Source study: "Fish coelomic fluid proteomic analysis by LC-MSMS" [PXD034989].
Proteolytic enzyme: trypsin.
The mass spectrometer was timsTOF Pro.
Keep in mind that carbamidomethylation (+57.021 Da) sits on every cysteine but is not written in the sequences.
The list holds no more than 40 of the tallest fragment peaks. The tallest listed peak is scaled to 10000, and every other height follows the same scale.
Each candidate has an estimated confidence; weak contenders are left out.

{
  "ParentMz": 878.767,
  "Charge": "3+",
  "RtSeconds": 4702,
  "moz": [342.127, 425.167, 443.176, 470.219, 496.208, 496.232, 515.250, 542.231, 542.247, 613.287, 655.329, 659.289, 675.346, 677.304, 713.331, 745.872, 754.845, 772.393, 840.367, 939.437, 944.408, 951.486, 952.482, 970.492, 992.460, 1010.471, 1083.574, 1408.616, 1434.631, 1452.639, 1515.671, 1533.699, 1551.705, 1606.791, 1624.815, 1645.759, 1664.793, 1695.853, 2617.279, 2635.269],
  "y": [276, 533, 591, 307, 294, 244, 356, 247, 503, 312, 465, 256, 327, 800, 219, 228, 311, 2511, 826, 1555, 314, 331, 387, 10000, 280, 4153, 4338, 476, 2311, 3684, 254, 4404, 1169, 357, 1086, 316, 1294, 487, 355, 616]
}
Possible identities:
1) HASFSFYVAPEDTVLPTPNDASIR, strong
Elemental formula: C119H176N30O38 | Intensity explained: 89% | Bond coverage: 9 of 23 | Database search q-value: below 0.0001 | Precursor neutral mass: 2633.279 Da
Fragment matches:
675.35: y6
772.39: y7 +P
970.49: y9 +PT
1083.57: y10 +L
1624.82: y15
1695.85: y16 +A
677.30: b6
840.37: b7 +Y
939.44: b8 +V
470.22: b8++
1010.47: b9 +A
1452.64: b13
1551.71: b14 +V
1664.79: b15 +L
952.48: y9-H2O
1606.79: y15-H2O
659.29: b6-H2O
992.46: b9-H2O
1434.63: b13-H2O
1533.70: b14-H2O
342.13: int. PED
443.18: int. PEDT
542.25: int. PEDTV
655.33: int. PEDTVL